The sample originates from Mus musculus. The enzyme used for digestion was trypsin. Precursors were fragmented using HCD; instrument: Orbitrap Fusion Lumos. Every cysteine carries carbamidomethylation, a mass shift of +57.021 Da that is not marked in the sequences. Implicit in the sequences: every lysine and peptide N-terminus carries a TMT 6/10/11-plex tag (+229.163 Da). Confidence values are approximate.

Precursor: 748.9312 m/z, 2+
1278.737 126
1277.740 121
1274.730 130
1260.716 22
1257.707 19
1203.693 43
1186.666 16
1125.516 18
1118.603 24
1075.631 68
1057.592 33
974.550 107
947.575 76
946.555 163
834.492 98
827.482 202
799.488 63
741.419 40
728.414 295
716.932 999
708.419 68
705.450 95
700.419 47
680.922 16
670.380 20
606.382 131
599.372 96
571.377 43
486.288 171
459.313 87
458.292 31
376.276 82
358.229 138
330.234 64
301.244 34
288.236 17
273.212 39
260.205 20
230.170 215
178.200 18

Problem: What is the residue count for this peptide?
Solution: A total of 8 residues.

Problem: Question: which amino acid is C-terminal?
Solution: Lysine, i.e. K.

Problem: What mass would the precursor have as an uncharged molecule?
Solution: A neutral mass of 1495.848 Da follows from (m/z − 1.00728) × 2.

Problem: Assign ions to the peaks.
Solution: y1 = 376.276, y3 = 670.380, b1 = 358.229, b2 = 486.288, b3 = 599.372, b4 = 728.414, b5 = 827.482, b6 = 974.550, y2-CH4SO = 459.313, y3-CH4SO = 606.382, y4-CH4SO = 705.450, y5-CH4SO = 834.492, y6-CH4SO = 947.575, y7-CH4SO = 1075.631, b7-CH4SO = 1057.592, a1 = 330.234, a2 = 458.292, a3 = 571.377, a4 = 700.419, a5 = 799.488, a6 = 946.555, precursor-CH4SO++ = 716.932, tag ion = 230.170

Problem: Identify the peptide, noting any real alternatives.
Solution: QQLEVFM[+15.9949]K
Confidence: almost certain

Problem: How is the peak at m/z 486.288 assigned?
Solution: m/z 486.288: b2, the first 2 residues (QQ), charge 1+.

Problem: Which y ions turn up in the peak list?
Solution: y1 and y3.

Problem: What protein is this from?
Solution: Betaine--homocysteine S-methyltransferase 1 (Bhmt, O35490), residues 143 to 150 (shared; other genes: 1).